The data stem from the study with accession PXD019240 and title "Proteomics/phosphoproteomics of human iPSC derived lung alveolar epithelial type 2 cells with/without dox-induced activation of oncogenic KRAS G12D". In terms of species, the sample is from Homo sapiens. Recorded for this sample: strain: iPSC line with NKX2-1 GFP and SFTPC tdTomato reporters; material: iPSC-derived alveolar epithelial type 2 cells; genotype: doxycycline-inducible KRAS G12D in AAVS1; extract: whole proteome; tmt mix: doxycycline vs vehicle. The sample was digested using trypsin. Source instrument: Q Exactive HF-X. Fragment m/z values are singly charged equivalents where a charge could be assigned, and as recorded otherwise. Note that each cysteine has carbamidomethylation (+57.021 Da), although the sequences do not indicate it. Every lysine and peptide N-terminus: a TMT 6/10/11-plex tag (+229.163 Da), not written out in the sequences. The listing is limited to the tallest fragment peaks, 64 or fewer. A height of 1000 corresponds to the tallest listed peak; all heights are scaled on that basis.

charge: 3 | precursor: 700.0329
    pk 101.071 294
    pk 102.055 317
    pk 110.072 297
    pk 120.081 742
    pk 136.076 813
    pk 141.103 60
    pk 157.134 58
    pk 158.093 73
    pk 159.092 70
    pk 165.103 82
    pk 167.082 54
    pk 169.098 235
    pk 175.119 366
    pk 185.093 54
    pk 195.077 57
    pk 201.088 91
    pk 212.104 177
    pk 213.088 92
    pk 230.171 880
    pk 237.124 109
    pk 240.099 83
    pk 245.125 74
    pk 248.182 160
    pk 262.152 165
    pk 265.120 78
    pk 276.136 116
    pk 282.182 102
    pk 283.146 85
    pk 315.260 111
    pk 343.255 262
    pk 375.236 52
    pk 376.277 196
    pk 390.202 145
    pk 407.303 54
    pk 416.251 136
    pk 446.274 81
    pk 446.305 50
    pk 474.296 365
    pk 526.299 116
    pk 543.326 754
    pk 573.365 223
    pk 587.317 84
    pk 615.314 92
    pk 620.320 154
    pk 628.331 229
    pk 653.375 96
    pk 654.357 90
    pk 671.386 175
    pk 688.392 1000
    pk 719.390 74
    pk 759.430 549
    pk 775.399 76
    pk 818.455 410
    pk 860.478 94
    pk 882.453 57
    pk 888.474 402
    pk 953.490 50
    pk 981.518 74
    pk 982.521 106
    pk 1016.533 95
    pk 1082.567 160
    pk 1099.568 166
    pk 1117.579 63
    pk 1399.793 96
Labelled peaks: y1 +R = 175.12, y2 +S = 262.15, y3 +I = 375.24, y4 +A = 446.27, y5 +P = 543.33, y6 +Q = 671.39, y7 +F = 818.46, y8 +Y = 981.52, y9 +T = 1082.57, b1 +L = 343.26, b2 +M = 474.30, b3 +V = 573.37, b4 +D = 688.39, b5 +A = 759.43, b6 +E = 888.47, b7 +Q = 1016.53, b8 +T = 1117.58, y1-17 = 158.09, y2-17 = 245.13, y5-17 = 526.30, y6-18 = 653.38, y6-17 = 654.36, b8-18 = 1099.57, a1 = 315.26, a2 = 446.31, a6 = 860.48, internal-PA-28 = 141.10, internal-PA = 169.10, internal-AE = 201.09, internal-TY-28 = 237.12, internal-TY = 265.12, internal-FQ = 276.14, internal-PAI = 282.18, Q immonium = 101.07, E immonium = 102.06, F immonium = 120.08, Y immonium = 136.08, intact tag = 230.17
Matches:
- LMVDAEQTYFQPAISR, 99%
Modifications: only the fixed ones
Elemental formula: C91[13C]4H149N22[15N]O28S
Monoisotopic mass: 2097.0768 Da
Error: +0.0 ppm
Bond coverage: 15 of 15
From protein: Proline dehydrogenase 1, mitochondrial (PRODH, O43272)
Protein positions: 377-392
Precursor neutral mass: 2097.077 Da
Order taken from the database: none